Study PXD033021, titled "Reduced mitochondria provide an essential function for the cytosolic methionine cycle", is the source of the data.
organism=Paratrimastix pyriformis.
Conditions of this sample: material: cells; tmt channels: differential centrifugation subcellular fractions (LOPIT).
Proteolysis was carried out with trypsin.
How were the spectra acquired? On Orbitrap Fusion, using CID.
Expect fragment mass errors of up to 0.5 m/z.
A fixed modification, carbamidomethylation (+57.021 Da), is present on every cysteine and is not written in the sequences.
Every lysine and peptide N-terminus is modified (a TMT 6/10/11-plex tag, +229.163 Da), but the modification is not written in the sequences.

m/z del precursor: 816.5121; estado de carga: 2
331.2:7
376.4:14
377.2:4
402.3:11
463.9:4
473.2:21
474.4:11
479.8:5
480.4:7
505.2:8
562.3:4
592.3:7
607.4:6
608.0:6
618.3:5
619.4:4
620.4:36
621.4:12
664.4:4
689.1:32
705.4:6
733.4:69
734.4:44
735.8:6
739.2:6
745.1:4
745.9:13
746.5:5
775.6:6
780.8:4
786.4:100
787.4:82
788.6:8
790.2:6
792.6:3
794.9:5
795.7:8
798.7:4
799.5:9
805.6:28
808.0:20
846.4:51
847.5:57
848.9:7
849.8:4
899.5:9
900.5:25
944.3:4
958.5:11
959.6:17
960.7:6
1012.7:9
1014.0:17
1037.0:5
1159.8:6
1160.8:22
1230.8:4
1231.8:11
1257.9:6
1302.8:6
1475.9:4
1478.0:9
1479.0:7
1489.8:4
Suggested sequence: TAAFLIPALEK (99%)
Share of listed intensity explained: 43%
Bond coverage: 10 of 10
From protein: DEAD-box ATP-dependent RNA helicase 6 (PAPYR_4172, A0ABQ8UKN7)
Species: Paratrimastix pyriformis
Precursor neutral mass: 1631.010 Da
Order taken from the database: none
Peak identities:
331.2  b1
376.4  y1
377.2  y1 13C
402.3  b2
473.2  b3
505.2  y2
592.3  a4
618.3  y3
620.4  b4
621.4  b4 13C
689.1  y4
705.4  a5
733.4  b5
786.4  y5
846.4  b6
899.5  y6
1012.7  y7
1159.8  y8
1230.8  y9